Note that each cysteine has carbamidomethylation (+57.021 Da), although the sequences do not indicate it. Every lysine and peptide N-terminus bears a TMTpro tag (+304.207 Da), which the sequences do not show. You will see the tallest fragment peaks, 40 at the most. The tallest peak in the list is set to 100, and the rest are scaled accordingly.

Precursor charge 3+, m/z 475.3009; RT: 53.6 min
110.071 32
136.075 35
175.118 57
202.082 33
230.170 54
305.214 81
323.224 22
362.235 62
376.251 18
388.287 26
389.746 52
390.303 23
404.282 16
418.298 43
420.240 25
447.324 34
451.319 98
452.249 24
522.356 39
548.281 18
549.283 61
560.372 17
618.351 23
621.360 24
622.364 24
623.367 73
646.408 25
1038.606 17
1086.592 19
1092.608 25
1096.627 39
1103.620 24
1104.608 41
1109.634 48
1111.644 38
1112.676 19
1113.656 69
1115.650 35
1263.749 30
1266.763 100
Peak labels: 175.12 -> y1 +R; 389.75 -> y4(2+) +GNK; 418.30 -> b1 +I; 646.41 -> b3 +LD; 390.30 -> a1; 305.21 -> whole tag
Interpretation: ILDGNKR, 60% / something else, 40%
Observed mass: 1422.881 Da

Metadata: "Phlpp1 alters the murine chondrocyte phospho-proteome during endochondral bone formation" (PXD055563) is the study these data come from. The sample was obtained from Mus musculus. The study asks whether the phosphatases Phlpp1 and Phlpp2 regulate endochondral ossification and how their loss changes chondrocyte signaling. Chondrocytes from wild type, Phlpp1-/-, Phlpp2-/- and Phlpp1/2 double knockout mice were profiled by TMTpro-multiplexed total and phospho-proteomics, alongside transcriptomics. Conditions of this sample: material: chondrocytes; extract: total protein (unenriched); fraction: 03. Cleavage enzyme: trypsin. MS/MS acquired on Orbitrap Fusion Lumos.